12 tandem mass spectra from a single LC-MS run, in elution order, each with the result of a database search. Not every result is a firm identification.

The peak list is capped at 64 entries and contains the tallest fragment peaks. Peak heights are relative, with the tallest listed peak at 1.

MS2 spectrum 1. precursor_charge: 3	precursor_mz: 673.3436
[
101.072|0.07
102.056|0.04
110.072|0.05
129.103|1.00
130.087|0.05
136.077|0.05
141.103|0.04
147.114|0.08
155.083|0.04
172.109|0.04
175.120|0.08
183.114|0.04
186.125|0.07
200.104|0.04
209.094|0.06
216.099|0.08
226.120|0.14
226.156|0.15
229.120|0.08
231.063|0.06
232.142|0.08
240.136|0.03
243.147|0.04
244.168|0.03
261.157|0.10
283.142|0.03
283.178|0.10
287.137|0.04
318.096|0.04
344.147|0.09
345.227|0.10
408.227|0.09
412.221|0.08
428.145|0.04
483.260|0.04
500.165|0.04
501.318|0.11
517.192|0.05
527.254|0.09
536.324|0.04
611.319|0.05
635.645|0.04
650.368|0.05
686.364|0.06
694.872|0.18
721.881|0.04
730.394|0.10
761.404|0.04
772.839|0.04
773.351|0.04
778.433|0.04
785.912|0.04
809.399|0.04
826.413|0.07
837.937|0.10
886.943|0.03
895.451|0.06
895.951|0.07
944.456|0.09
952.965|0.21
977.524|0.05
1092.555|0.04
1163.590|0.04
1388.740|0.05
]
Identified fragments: [(147.114, "y1"), (261.157, "y2"), (408.227, "y3"), (536.324, "y4"), (650.368, "y5"), (778.433, "y6"), (977.524, "y8"), (1092.555, "y9"), (1163.590, "y10"), (1388.740, "y12"), (694.872, "y12++"), (730.394, "y13++"), (837.937, "y15++"), (895.451, "y16++"), (952.965, "y17++"), (635.645, "y17+++"), (229.120, "b2"), (344.147, "b3"), (129.103, "y1-H2O"), (130.087, "y1-NH3"), (243.147, "y2-H2O"), (761.404, "y6-NH3"), (686.364, "y12-NH3++"), (721.881, "y13-NH3++"), (785.912, "y14-NH3++"), (886.943, "y16-NH3++"), (944.456, "y17-NH3++"), (287.137, "int. SQA"), (318.096, "int. N[Deamidated]DS"), (412.221, "int. PKAD"), (483.260, "int. PKADA"), (611.319, "int. PKADAQ"), (101.072, "Imm-Q"), (895.951, "y16++ iso1")]
First choice: LN[Deamidated]DSQAPKADAQQNKFNK [99%]
Modifications: deamidation on N2
Calculated mass: 2016.9865 Da
Mass error: +11.1 ppm
Bonds covered: 14 of 17
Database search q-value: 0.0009
Order not shown by the fragments: S4-Q5, P7-K8, A11-Q12

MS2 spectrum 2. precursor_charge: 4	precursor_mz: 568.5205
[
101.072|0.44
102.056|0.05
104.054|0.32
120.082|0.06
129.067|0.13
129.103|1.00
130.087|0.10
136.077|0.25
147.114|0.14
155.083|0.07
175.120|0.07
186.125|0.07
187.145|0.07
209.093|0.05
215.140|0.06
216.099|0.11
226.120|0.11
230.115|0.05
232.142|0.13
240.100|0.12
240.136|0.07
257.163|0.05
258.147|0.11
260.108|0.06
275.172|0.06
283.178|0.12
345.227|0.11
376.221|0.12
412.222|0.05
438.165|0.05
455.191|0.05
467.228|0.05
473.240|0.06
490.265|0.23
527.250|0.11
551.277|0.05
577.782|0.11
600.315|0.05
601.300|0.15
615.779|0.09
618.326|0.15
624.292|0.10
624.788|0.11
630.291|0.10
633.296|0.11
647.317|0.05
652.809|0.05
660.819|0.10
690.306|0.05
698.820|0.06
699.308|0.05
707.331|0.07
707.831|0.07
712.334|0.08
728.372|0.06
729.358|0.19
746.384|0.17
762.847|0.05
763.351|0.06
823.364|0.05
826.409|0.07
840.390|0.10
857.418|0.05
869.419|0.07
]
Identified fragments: [(147.114, "y1"), (275.172, "y2"), (376.221, "y3"), (490.265, "y4"), (618.326, "y5"), (746.384, "y6"), (215.140, "b2"), (467.228, "b4"), (630.291, "b5"), (633.296, "b10++"), (698.820, "b11++"), (762.847, "b12++"), (129.103, "y1-H2O"), (130.087, "y1-NH3"), (257.163, "y2-H2O"), (258.147, "y2-NH3"), (473.240, "y4-NH3"), (600.315, "y5-H2O"), (601.300, "y5-NH3"), (728.372, "y6-H2O"), (729.358, "y6-NH3"), (857.418, "y7-NH3"), (869.419, "b7-H2O"), (624.292, "b10-H2O++"), (624.788, "b10-NH3++"), (690.306, "b11-NH3++"), (187.145, "a2"), (216.099, "int. SQ"), (230.115, "int. TQ"), (260.108, "int. QM"), (101.072, "Imm-Q"), (102.056, "Imm-E"), (104.054, "Imm-M"), (136.077, "Imm-Y"), (763.351, "b12++ iso1")]
First choice: ITDHYKEYSQMQQQNTQK isolated at M+1 [98%]
Modifications: none
Calculated mass: 2269.0433 Da
Bonds covered: 11 of 17
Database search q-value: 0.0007
Order not shown by the fragments: I1-T2, D3-H4, K6-Q10

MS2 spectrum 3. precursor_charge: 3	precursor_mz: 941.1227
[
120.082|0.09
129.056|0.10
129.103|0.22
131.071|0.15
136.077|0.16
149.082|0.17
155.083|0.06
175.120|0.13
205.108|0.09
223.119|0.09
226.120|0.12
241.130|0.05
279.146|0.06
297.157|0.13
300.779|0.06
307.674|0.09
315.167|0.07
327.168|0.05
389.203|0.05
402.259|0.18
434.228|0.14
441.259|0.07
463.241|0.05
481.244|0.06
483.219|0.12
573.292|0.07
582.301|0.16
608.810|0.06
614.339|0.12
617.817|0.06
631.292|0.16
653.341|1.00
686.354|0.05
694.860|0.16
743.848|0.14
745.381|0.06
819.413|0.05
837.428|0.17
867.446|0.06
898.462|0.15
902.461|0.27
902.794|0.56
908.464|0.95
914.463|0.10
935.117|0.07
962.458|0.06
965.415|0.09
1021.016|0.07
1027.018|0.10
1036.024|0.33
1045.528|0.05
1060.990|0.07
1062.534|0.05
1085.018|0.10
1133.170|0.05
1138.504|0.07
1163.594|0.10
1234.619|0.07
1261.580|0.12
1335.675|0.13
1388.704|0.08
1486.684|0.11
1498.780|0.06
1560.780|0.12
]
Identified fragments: [(175.120, "y1"), (402.259, "y3"), (614.339, "y5"), (307.674, "y5++"), (965.415, "y8"), (483.219, "y8++"), (1261.580, "y11"), (631.292, "y11++"), (1486.684, "y14"), (743.848, "y14++"), (1085.018, "y22++"), (441.259, "b5"), (653.341, "b7"), (327.168, "b7++"), (837.428, "b9"), (1062.534, "b12"), (1163.594, "b13"), (582.301, "b13++"), (1234.619, "b14"), (617.817, "b14++"), (1335.675, "b15"), (745.381, "b17++"), (1560.780, "b18"), (1021.016, "b23++"), (867.446, "y8-H3PO4"), (434.228, "y8-H3PO4++"), (1388.704, "y14-H3PO4"), (694.860, "y14-H3PO4++"), (1036.024, "y22-H3PO4++"), (819.413, "b9-H2O"), (1045.528, "b12-NH3"), (573.292, "b13-H2O++"), (608.810, "b14-H2O++"), (908.464, "precursor-H3PO4+++"), (935.117, "precursor-H2O+++"), (155.083, "int. PG"), (226.120, "int. QP"), (297.157, "int. PAQ"), (481.244, "int. PAQPS")]
First choice: VRGGAPDPSPGATATPGAPAQPSS[Phospho]PDARR [85%] or VRGGAPDPSPGATATPGAPAQPS[Phospho]SPDARR [10%]
Modifications: phosphorylation on S24
Calculated mass: 2820.3304 Da
Mass error: +5.6 ppm
Bonds covered: 14 of 28
Order not shown by the fragments: V1-A5, P6-D7, P8-S9, P10-A12, P16-G17, P19-Q21, P22-S23, P25-D26, A27-R28

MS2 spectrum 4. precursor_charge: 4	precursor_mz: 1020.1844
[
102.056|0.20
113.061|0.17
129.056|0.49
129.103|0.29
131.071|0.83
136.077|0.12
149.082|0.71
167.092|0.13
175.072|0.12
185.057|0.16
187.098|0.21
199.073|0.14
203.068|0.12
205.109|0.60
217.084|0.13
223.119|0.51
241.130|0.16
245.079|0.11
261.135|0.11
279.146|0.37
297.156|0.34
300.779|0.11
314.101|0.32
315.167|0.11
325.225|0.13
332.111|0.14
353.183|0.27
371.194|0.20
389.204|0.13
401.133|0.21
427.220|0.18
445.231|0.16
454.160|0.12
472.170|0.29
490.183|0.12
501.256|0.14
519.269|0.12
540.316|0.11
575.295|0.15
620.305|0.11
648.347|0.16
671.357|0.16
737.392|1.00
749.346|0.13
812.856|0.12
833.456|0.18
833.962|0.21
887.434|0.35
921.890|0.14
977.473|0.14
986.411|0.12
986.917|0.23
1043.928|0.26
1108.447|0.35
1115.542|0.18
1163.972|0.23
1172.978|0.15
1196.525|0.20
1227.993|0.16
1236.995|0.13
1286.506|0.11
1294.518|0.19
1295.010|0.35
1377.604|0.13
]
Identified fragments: [(620.305, "y6"), (749.346, "y7"), (1108.447, "y10"), (812.856, "y15++"), (921.890, "y17++"), (986.411, "y18++"), (1043.928, "y19++"), (1236.995, "y22++"), (1294.518, "y23++"), (1196.525, "y33+++"), (203.068, "b2"), (332.111, "b3"), (490.183, "b5"), (129.103, "y1-H2O"), (1377.604, "y13-NH3"), (1163.972, "y21-NH3++"), (1227.993, "y22-H2O++"), (185.057, "b2-H2O"), (314.101, "b3-H2O"), (401.133, "b4-H2O"), (472.170, "b5-H2O"), (175.072, "a2"), (325.225, "int. PVK"), (540.316, "int. PVKGGT"), (102.056, "Imm-E"), (986.917, "y18++ iso1"), (1295.010, "y23++ iso1")]
First choice: DSESAPVKGGTMTDLDEQEDESMETTGKDEDENSTGNK isolated at M+1 [85%]
Modifications: none
Calculated mass: 4075.6754 Da
Bonds covered: 12 of 37
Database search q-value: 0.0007
Order not shown by the fragments: D1-S2, S4-A5, P6-L15, E17-E19, S22-M23, E24-K28, D29-D31, N33-K38

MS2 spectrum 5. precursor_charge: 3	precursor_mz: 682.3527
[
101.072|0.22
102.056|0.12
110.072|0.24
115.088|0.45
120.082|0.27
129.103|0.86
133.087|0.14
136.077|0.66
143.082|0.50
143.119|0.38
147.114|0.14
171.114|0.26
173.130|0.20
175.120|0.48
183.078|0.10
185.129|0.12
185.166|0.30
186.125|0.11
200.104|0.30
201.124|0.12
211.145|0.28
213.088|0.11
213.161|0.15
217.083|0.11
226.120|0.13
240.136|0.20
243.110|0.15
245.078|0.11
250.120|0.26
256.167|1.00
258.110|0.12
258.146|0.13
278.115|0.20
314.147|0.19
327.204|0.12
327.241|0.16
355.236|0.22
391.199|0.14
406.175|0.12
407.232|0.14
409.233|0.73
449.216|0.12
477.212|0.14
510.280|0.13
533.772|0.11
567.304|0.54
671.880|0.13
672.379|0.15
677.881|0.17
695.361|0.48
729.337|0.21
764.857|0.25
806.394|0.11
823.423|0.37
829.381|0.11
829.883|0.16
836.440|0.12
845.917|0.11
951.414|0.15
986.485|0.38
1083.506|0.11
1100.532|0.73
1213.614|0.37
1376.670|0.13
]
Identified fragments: [(175.120, "y1"), (409.233, "y3"), (510.280, "y4"), (567.304, "y5"), (695.361, "y6"), (823.423, "y7"), (986.485, "y8"), (1100.532, "y9"), (1213.614, "y10"), (1376.670, "y11"), (143.082, "b2"), (256.167, "b3"), (355.236, "b4"), (806.394, "y7-NH3"), (1083.506, "y9-NH3"), (115.088, "a2"), (327.241, "a4"), (143.119, "int. VA-CO"), (171.114, "int. VA"), (185.129, "int. AL"), (185.166, "int. LV-CO"), (200.104, "int. AQ"), (213.161, "int. LV"), (243.110, "int. QN"), (250.120, "int. NY-CO"), (278.115, "int. NY"), (314.147, "int. AQN"), (391.199, "int. NYI"), (406.175, "int. QNY"), (477.212, "int. AQNY"), (101.072, "Imm-Q"), (110.072, "Imm-H"), (136.077, "Imm-Y")]
First choice: AALVAQNYINYQQGTPHR isolated at M+1 [55%] or AALVAQN[Deamidated]YINYQQGTPHR [25%] or AALVAQ[Deamidated]NYINYQQGTPHR [5%]

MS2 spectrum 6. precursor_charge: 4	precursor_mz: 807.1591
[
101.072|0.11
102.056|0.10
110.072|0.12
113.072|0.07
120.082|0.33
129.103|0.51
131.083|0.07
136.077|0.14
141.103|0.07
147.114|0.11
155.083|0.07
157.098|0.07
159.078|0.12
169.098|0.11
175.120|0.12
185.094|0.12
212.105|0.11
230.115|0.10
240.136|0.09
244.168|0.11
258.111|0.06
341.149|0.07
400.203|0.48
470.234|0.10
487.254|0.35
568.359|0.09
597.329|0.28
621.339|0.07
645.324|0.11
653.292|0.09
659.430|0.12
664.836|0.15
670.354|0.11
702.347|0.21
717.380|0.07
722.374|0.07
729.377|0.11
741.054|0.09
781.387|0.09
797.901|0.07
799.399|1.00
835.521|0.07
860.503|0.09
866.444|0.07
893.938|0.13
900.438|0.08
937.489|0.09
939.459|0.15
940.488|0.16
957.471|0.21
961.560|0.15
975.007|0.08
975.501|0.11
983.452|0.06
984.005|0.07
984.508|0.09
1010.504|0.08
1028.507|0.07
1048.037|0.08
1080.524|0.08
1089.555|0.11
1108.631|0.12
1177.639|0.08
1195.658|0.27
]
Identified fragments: [(147.114, "y1"), (487.254, "y5"), (645.324, "y7"), (702.347, "y8"), (799.399, "y9"), (400.203, "y9++"), (957.471, "y11"), (1028.507, "y12"), (659.430, "b5"), (860.503, "b7"), (961.560, "b8"), (1108.631, "b9"), (1195.658, "b10"), (940.488, "b17++"), (984.005, "b18++"), (1048.037, "b20++"), (129.103, "y1-H2O"), (781.387, "y9-H2O"), (939.459, "y11-H2O"), (470.234, "y11-H2O++"), (1010.504, "y12-H2O"), (1177.639, "b10-H2O"), (975.007, "b18-H2O++"), (1089.555, "b21-H2O++"), (131.083, "int. SA-CO"), (141.103, "int. PA-CO"), (155.083, "int. PG"), (157.098, "int. SP-CO"), (159.078, "int. SA"), (169.098, "int. PA"), (185.094, "int. SP"), (212.105, "int. PGG"), (230.115, "int. AGT"), (258.111, "int. AEG"), (341.149, "int. PAGD"), (102.056, "Imm-E"), (120.082, "Imm-F"), (136.077, "Imm-Y"), (975.501, "b18-H2O++ iso1"), (984.508, "b18++ iso1")]
First choice: LRIYISNTFSPSKAEGDSAGTAGTPGGTPAGDK isolated at M+2 [99%]
Modifications: none
Calculated mass: 3222.5793 Da
Bonds covered: 15 of 32
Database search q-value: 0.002
Order not shown by the fragments: L1-I5, S6-N7, P11-D17, A19-G20, G23-T24, G27-T28, P29-D32

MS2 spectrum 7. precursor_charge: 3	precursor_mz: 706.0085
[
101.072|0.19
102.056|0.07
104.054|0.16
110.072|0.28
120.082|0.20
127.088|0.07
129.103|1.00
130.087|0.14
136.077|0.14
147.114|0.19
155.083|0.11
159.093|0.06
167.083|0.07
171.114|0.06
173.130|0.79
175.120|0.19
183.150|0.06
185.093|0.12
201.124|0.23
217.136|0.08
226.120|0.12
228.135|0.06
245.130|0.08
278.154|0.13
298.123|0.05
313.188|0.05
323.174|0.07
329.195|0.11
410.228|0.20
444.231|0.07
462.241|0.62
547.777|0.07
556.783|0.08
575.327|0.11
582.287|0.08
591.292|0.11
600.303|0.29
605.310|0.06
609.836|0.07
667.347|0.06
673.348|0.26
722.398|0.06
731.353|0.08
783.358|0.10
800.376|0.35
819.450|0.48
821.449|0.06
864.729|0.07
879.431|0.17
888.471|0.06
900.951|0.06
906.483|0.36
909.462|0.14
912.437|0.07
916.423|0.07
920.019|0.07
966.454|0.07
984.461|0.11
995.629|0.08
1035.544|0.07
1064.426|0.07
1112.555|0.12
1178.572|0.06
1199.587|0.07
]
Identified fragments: [(147.114, "y1"), (278.154, "y2"), (462.241, "y4"), (575.327, "y5"), (722.398, "y6"), (819.450, "y7"), (410.228, "y7++"), (906.483, "y8"), (609.836, "y11++"), (201.124, "b2"), (731.353, "b6"), (129.103, "y1-H2O"), (130.087, "y1-NH3"), (444.231, "y4-H2O"), (888.471, "y8-H2O"), (909.462, "y16-H3PO4++"), (800.376, "b7-H3PO4"), (984.461, "b9-H3PO4"), (1064.426, "b9-H2O"), (1112.555, "b10-H3PO4"), (556.783, "b10-H3PO4++"), (1199.587, "b11-H3PO4"), (173.130, "a2"), (673.348, "precursor-H3PO4+++"), (167.083, "int. PS-H2O"), (185.093, "int. PS"), (217.136, "int. PF-CO"), (245.130, "int. PF"), (313.188, "int. PSK"), (102.056, "Imm-E"), (104.054, "Imm-M"), (120.082, "Imm-F")]
First choice: SLENRMS[Phospho]PSKSPFLPSMK [98%]
Modifications: phosphorylation on S7
Calculated mass: 2114.9894 Da
Mass error: +6.7 ppm
Bonds covered: 10 of 17
Order not shown by the fragments: S1-L2, E3-M6, P8-K10, P15-S16

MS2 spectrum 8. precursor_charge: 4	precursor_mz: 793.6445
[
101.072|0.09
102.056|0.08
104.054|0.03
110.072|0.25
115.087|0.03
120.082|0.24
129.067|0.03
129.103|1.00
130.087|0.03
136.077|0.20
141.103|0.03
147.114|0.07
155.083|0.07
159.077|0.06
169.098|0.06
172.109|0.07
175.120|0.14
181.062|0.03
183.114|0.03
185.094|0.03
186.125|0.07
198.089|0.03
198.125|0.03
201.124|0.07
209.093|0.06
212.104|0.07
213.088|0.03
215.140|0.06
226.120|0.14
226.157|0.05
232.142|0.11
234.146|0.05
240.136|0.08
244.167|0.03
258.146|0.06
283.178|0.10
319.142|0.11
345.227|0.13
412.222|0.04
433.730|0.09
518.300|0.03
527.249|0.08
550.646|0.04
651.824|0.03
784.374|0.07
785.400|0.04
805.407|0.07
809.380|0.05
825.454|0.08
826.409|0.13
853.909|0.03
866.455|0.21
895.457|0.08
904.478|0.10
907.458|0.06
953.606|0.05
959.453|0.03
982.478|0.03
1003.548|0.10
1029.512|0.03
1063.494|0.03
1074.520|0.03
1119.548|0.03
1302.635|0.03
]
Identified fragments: [(147.114, "y1"), (234.146, "y2"), (518.300, "y5"), (805.407, "y8"), (904.478, "y9"), (1003.548, "y10"), (159.077, "b2"), (258.146, "b3"), (853.909, "b15++"), (959.453, "b17++"), (129.103, "y1-H2O"), (130.087, "y1-NH3"), (240.136, "b3-H2O"), (101.072, "Imm-Q"), (102.056, "Imm-E"), (104.054, "Imm-M"), (110.072, "Imm-H"), (120.082, "Imm-F")]
First choice: TGVTEPMNHDQFHLVPNHIVVSAEGNISK isolated at M+1 [45%] or TGVTEPMNHDQFHLVPN[Deamidated]HIVVSAEGNISK [35%] or TGVTEPMN[Deamidated]HDQFHLVPNHIVVSAEGNISK [5%]

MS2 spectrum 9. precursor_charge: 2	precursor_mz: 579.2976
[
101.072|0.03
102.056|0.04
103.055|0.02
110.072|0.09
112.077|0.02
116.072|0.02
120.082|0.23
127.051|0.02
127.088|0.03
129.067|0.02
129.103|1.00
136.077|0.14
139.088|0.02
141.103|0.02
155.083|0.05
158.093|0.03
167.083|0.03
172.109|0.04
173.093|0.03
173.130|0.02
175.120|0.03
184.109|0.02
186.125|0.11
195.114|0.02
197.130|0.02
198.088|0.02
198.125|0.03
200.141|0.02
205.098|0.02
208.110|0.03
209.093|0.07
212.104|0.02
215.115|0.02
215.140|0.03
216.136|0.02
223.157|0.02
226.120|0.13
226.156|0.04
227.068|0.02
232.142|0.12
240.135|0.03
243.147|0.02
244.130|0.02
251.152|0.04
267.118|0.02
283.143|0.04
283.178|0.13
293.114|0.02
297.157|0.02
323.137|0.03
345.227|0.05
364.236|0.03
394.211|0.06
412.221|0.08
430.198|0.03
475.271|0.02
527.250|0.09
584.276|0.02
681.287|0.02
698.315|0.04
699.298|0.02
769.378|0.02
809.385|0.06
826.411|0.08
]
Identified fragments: [(175.120, "y1"), (232.142, "y2"), (129.067, "b2"), (430.198, "b5"), (584.276, "b7"), (158.093, "y1-NH3"), (215.115, "y2-NH3"), (212.104, "b3-H2O"), (101.072, "a2"), (102.056, "Imm-E")]
First choice: AGTEAGPGARGGR isolated at M+1 [50%]

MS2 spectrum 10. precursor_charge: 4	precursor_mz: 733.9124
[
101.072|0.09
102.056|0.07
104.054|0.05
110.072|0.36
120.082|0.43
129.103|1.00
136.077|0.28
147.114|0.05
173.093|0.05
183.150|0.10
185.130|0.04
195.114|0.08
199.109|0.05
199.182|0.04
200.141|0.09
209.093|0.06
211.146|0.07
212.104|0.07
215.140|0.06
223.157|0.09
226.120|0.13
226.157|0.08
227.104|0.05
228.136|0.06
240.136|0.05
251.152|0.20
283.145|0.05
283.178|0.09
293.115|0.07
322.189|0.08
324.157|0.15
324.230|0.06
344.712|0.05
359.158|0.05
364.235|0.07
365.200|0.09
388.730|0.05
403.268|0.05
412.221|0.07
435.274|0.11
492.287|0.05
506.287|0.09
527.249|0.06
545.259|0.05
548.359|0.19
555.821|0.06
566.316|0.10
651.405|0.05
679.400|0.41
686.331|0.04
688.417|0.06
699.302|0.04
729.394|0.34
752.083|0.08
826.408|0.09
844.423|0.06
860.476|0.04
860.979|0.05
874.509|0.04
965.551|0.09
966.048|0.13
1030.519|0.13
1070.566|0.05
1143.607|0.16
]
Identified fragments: [(147.114, "y1"), (403.268, "y3"), (729.394, "y6"), (365.200, "y6++"), (844.423, "y7"), (1030.519, "y9"), (1143.607, "y10"), (860.476, "y15++"), (965.551, "y17++"), (251.152, "b2"), (322.189, "b3"), (435.274, "b4"), (548.359, "b5"), (679.400, "b6"), (388.730, "b7++"), (129.103, "y1-H2O"), (826.408, "y7-H2O"), (223.157, "a2"), (651.405, "a6"), (324.157, "int. PPE"), (324.230, "int. PII"), (688.417, "int. PIIINH"), (101.072, "Imm-Q"), (102.056, "Imm-E"), (104.054, "Imm-M"), (110.072, "Imm-H"), (860.979, "y15++ iso1"), (966.048, "y17++ iso1")]
First choice: LHALLMPPEPIIINHVISVDPNDQKK isolated at M+1 [75%] or LHALLMPPEPIIIN[Deamidated]HVISVDPNDQKK [10%]

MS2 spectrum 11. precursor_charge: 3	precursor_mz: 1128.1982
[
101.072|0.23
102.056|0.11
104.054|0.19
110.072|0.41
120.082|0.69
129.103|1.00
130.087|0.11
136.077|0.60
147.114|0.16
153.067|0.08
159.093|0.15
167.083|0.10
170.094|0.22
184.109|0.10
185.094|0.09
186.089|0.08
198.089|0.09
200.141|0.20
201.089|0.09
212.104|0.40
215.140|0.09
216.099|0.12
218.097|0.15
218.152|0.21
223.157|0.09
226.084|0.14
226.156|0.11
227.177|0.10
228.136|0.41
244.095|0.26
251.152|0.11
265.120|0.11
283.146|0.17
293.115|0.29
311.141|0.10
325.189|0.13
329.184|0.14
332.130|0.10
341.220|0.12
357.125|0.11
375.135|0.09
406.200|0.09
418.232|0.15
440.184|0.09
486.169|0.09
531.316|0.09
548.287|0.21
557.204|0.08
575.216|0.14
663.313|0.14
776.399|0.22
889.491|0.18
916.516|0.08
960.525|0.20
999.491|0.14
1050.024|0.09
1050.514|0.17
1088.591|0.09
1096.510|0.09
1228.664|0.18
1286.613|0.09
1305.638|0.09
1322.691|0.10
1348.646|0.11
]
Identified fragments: [(147.114, "y1"), (548.287, "y4"), (663.313, "y5"), (776.399, "y6"), (889.491, "y7"), (960.525, "y8"), (1088.591, "y9"), (1322.691, "y11"), (244.095, "b2"), (375.135, "b3"), (575.216, "b5"), (129.103, "y1-H2O"), (130.087, "y1-NH3"), (1305.638, "y11-NH3"), (226.084, "b2-H2O"), (357.125, "b3-H2O"), (486.169, "b4-H2O"), (557.204, "b5-H2O"), (102.056, "a1"), (216.099, "a2"), (167.083, "int. SP-H2O"), (185.094, "int. SP"), (201.089, "int. EA"), (227.177, "int. IL"), (265.120, "int. TY"), (332.130, "int. MEA"), (101.072, "Imm-Q"), (104.054, "Imm-M"), (110.072, "Imm-H"), (120.082, "Imm-F"), (136.077, "Imm-Y"), (159.093, "Imm-W")]
First choice: ENMEAISPLKN[Deamidated]GMVEDWDSFQAILDHTYK [65%] or ENMEAISPLKNGMVEDWDSFQAILDHTYK isolated at M+1 [5%]

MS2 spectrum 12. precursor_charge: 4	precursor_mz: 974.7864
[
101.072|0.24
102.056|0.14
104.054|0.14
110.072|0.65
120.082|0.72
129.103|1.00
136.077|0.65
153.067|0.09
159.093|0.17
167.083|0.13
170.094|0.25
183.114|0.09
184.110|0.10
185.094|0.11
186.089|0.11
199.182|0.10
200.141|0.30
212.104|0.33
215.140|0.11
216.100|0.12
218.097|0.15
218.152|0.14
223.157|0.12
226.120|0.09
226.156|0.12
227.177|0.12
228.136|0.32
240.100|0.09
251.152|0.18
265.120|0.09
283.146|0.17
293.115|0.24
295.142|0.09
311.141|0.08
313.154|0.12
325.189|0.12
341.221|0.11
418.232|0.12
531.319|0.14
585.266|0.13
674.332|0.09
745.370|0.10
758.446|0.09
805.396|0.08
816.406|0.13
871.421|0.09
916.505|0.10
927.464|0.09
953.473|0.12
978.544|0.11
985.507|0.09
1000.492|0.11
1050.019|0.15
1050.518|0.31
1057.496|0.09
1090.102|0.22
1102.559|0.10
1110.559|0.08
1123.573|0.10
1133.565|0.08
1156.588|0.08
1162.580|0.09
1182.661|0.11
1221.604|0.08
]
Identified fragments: [(674.332, "y6"), (745.370, "y7"), (816.406, "y8"), (953.473, "y9"), (1123.573, "y11"), (916.505, "y19++"), (1090.102, "y22++"), (183.114, "b2-H2O"), (585.266, "b5-H2O"), (101.072, "Imm-Q"), (102.056, "Imm-E"), (104.054, "Imm-M"), (110.072, "Imm-H"), (120.082, "Imm-F"), (159.093, "Imm-W")]
First choice: LSWSELFVLNAAQAALPLHTAPLLAAAGLHAAPMAAER isolated at M+3 [50%] or LSWSELFVLN[Deamidated]AAQAALPLHTAPLLAAAGLHAAPMAAER isolated at M+2 [5%]

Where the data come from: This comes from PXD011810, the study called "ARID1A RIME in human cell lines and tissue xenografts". The origin of the sample is Homo sapiens. Experimental condition: treatment: BRG1 immunoprecipitation; extract: chromatin-bound proteins (RIME); method: Q Exactive HF, data-dependent MS2, label-free. enzyme=trypsin. Fragmentation method: HCD.